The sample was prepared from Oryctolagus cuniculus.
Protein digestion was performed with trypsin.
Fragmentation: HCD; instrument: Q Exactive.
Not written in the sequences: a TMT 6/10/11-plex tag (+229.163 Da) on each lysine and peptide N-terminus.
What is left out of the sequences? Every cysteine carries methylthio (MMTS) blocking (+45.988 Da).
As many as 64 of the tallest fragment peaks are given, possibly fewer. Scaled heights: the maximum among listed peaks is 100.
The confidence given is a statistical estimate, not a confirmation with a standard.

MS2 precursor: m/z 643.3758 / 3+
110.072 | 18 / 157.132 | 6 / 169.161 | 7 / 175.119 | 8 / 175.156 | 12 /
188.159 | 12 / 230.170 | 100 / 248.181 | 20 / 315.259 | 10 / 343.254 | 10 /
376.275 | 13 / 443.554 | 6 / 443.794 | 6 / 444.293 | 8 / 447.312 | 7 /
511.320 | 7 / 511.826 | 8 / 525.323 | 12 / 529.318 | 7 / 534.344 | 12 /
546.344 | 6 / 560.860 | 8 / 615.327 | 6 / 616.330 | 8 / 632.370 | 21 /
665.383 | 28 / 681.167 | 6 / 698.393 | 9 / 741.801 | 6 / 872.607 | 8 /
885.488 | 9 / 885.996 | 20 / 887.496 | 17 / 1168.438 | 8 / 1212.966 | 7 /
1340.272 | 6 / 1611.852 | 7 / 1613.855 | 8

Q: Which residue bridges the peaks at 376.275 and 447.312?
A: The gap amounts to 71.037; the matching residue is alanine (A) at residue mass 71.037.

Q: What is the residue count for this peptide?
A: The peptide has 11 residues.

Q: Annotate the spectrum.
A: y1 = 376.275 | y2 = 447.312 | y3 = 534.344 | y4 = 665.383 | b1 = 343.254 | b3 = 529.318 | b4²⁺ = 443.794 | b5²⁺ = 525.323 | b7²⁺ = 632.370 | a1 = 315.259 | cleaved tag = 230.170

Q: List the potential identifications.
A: IGEKYVDMSAK (confidence 0.99)